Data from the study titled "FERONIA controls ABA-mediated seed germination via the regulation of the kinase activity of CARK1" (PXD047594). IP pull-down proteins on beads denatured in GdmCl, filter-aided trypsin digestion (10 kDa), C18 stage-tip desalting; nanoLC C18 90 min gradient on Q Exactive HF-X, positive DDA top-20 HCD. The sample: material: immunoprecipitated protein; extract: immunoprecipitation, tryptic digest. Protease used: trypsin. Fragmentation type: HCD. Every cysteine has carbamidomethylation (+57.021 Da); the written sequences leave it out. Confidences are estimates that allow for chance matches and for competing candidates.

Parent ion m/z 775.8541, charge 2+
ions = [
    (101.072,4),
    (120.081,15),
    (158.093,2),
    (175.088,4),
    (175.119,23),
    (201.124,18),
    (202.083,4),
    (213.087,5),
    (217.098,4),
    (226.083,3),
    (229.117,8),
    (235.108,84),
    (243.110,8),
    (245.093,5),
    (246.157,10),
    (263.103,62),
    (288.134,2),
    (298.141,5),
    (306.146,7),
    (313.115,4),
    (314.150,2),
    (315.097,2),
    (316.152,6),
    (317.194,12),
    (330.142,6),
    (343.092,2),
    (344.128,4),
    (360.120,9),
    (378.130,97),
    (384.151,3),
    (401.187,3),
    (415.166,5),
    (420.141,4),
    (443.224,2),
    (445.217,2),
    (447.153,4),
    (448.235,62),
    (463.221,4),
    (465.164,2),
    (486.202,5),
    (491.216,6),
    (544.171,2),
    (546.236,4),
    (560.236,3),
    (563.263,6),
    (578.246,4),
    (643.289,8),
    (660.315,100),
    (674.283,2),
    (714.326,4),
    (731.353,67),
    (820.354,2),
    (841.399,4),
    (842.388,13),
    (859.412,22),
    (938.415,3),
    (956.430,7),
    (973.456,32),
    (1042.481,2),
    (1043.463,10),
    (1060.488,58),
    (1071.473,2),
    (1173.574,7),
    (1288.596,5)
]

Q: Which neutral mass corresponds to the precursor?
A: Subtract 1.00728 from the m/z and multiply the result by 2: 1549.694 Da.

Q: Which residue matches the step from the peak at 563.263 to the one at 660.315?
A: The gap is 97.052, which matches proline (P), residue mass 97.053.

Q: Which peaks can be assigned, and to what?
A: 101.072 -> imm(Q), 120.081 -> imm(F), 158.093 -> y1-NH3, 175.119 -> y1, 201.124 -> int(LS), 202.083 -> int(SN), 213.087 -> int(PD), 229.117 -> int(DL), 235.108 -> a2, 243.110 -> int(NQ), 245.093 -> b2-H2O, 246.157 -> y2, 263.103 -> b2, 298.141 -> int(DLS-H2O), 314.150 -> int(NQA), 316.152 -> int(DLS), 317.194 -> y3, 330.142 -> int(SNQ), 344.128 -> int(PDM), 360.120 -> b3-H2O, 378.130 -> b3, 415.166 -> int(APDM), 443.224 -> int(LSNQ), 448.235 -> y4, 463.221 -> a4, 486.202 -> int(PDMAA), 491.216 -> b4, 546.236 -> y5-NH3, 560.236 -> b5-H2O, 563.263 -> y5, 578.246 -> b5, 643.289 -> y6-NH3, 660.315 -> y6, 674.283 -> b6-H2O, 714.326 -> y7-NH3, 731.353 -> y7, 820.354 -> b7, 841.399 -> y8-H2O, 842.388 -> y8-NH3, 859.412 -> y8, 956.430 -> y9-NH3, 973.456 -> y9, 1042.481 -> y10-H2O, 1043.463 -> y10-NH3, 1060.488 -> y10, 1173.574 -> y11, 1288.596 -> y12

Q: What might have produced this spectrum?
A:
1. DFDLSNQAPDMAAR	0.99

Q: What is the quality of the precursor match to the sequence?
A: We calculate m/z 775.8488, so the error is +6.8 ppm.

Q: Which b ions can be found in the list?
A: b2, b3, b4, b5 and b7.

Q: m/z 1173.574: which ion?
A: m/z 1173.574: y11, the last 11 residues (LSNQAPDMAAR), charge 1+.

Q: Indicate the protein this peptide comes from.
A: Probable receptor-like protein kinase At2g47060 (At2g47060, O80719), residues 221 to 234 (other genes whose proteins hold it: 5).